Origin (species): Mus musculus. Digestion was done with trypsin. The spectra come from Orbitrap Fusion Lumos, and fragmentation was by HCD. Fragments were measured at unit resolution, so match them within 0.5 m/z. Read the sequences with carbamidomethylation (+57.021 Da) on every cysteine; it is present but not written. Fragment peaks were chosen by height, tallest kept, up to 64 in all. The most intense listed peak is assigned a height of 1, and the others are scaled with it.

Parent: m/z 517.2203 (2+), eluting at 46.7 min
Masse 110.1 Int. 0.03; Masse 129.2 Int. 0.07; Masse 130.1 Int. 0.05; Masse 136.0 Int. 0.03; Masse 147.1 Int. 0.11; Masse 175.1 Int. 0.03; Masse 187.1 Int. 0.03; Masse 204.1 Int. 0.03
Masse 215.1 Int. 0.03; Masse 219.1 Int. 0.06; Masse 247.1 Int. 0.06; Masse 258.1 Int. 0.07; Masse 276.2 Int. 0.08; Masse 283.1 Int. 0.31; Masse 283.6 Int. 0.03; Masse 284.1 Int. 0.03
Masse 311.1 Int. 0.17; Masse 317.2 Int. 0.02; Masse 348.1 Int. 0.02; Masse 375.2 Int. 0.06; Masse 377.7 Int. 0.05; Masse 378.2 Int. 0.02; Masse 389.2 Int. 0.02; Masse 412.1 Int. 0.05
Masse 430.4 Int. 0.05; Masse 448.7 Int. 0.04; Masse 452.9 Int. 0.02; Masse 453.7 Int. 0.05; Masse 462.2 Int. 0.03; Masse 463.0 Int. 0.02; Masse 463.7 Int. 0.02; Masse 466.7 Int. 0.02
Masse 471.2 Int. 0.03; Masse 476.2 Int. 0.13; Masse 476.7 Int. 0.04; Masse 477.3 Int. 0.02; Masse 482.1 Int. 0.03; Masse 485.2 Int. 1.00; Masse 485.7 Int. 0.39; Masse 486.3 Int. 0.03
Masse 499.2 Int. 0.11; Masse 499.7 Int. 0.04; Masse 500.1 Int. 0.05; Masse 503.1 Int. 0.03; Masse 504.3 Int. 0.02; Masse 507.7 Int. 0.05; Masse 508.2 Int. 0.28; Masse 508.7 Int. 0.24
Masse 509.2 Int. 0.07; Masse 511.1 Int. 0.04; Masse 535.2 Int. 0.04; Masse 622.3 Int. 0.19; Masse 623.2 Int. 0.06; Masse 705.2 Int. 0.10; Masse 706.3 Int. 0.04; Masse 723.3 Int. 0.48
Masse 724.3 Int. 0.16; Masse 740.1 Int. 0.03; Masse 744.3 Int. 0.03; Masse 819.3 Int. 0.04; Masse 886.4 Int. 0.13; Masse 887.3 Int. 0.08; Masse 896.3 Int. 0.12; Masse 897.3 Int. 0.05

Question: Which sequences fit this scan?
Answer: M(+15.99)YTSCVEK
Est. probability: 99%
Next best: none

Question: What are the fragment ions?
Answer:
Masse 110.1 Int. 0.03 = none; Masse 129.2 Int. 0.07 = y1-H2O+; Masse 130.1 Int. 0.05 = none; Masse 136.0 Int. 0.03 = imm Y; Masse 147.1 Int. 0.11 = y1+; Masse 175.1 Int. 0.03 = none; Masse 187.1 Int. 0.03 = none; Masse 204.1 Int. 0.03 = none
Masse 215.1 Int. 0.03 = none; Masse 219.1 Int. 0.06 = none; Masse 247.1 Int. 0.06 = none; Masse 258.1 Int. 0.07 = y2-H2O+; Masse 276.2 Int. 0.08 = y2+; Masse 283.1 Int. 0.31 = a2+; Masse 283.6 Int. 0.03 = none; Masse 284.1 Int. 0.03 = none
Masse 311.1 Int. 0.17 = b2+; Masse 317.2 Int. 0.02 = none; Masse 348.1 Int. 0.02 = none; Masse 375.2 Int. 0.06 = y3+; Masse 377.7 Int. 0.05 = none; Masse 378.2 Int. 0.02 = none; Masse 389.2 Int. 0.02 = none; Masse 412.1 Int. 0.05 = b3+
Masse 430.4 Int. 0.05 = none; Masse 448.7 Int. 0.04 = none; Masse 452.9 Int. 0.02 = none; Masse 453.7 Int. 0.05 = none; Masse 462.2 Int. 0.03 = none; Masse 463.0 Int. 0.02 = none; Masse 463.7 Int. 0.02 = none; Masse 466.7 Int. 0.02 = none
Masse 471.2 Int. 0.03 = a4+; Masse 476.2 Int. 0.13 = none; Masse 476.7 Int. 0.04 = none; Masse 477.3 Int. 0.02 = none; Masse 482.1 Int. 0.03 = none; Masse 485.2 Int. 1.00 = none; Masse 485.7 Int. 0.39 = none; Masse 486.3 Int. 0.03 = none
Masse 499.2 Int. 0.11 = b4+; Masse 499.7 Int. 0.04 = none; Masse 500.1 Int. 0.05 = none; Masse 503.1 Int. 0.03 = none; Masse 504.3 Int. 0.02 = none; Masse 507.7 Int. 0.05 = none; Masse 508.2 Int. 0.28 = parent-H2O++; Masse 508.7 Int. 0.24 = none
Masse 509.2 Int. 0.07 = none; Masse 511.1 Int. 0.04 = none; Masse 535.2 Int. 0.04 = y4+; Masse 622.3 Int. 0.19 = y5+; Masse 623.2 Int. 0.06 = y5+ iso1; Masse 705.2 Int. 0.10 = y6-H2O+; Masse 706.3 Int. 0.04 = none; Masse 723.3 Int. 0.48 = y6+
Masse 724.3 Int. 0.16 = y6+ iso1; Masse 740.1 Int. 0.03 = none; Masse 744.3 Int. 0.03 = none; Masse 819.3 Int. 0.04 = none; Masse 886.4 Int. 0.13 = y7+; Masse 887.3 Int. 0.08 = none; Masse 896.3 Int. 0.12 = none; Masse 897.3 Int. 0.05 = none

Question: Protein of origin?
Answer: Ubiquinol-cytochrome c reductase complex assembly factor 1 (Uqcc1, Q9CWU6), residues 116 to 123.